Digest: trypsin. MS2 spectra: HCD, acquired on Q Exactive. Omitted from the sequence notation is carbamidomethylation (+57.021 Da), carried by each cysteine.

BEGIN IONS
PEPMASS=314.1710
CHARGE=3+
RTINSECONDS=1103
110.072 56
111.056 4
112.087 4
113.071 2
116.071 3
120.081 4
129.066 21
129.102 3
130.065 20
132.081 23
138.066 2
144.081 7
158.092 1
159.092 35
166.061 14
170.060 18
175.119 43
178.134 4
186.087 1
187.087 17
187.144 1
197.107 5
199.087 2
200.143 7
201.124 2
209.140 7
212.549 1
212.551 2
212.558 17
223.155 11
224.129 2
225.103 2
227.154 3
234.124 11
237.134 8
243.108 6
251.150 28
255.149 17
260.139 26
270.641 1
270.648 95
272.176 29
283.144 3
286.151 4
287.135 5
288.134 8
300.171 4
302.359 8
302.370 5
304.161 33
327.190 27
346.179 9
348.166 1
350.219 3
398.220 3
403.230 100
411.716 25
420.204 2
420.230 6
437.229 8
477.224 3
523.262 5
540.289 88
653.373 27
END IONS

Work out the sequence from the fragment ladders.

The precursor ion (m/z 314.1710, charge 3+) has a neutral mass of 939.491 Da.

Starting from water plus a proton (19.018), the y series reads from the C-terminus:
y1 175.119: +156.101 = R
y2 304.161: +129.042 = E
y3 403.230: +99.069 = V
y4 540.289: +137.059 = H
y5 653.373: +113.084 = L/I
What is left from the last y ion to MH+: 287.13 = a gap, perhaps M + R, or T + W

These singly charged ions give only part of the sequence: (287.13 Da)LHVER. I and L are not distinguished.

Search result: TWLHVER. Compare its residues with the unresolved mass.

287.13 = TW (calculated 287.127)
Total: 939.493 Da calculated, 939.491 Da from the precursor.

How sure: confident
Fragment ions: 175.119: y1+; 304.161: y2+; 403.230: y3+; 540.289: y4+; 270.648: y4++; 653.373: y5+; 327.190: y5++; 420.230: y6++; 288.134: b2+; 158.092: y1-NH3+; 286.151: y2-H2O+; 287.135: y2-NH3+; 523.262: y4-NH3+; 411.716: y6-NH3++; 260.139: a2+; 209.140: int HV-CO; 223.155: int LH-CO; 237.134: int HV; 251.150: int LH; 272.176: int WL-CO; 300.171: int WL; 350.219: int LHV; 437.229: int WLH; 110.072: imm H; 112.087: imm R-NH3; 159.092: imm W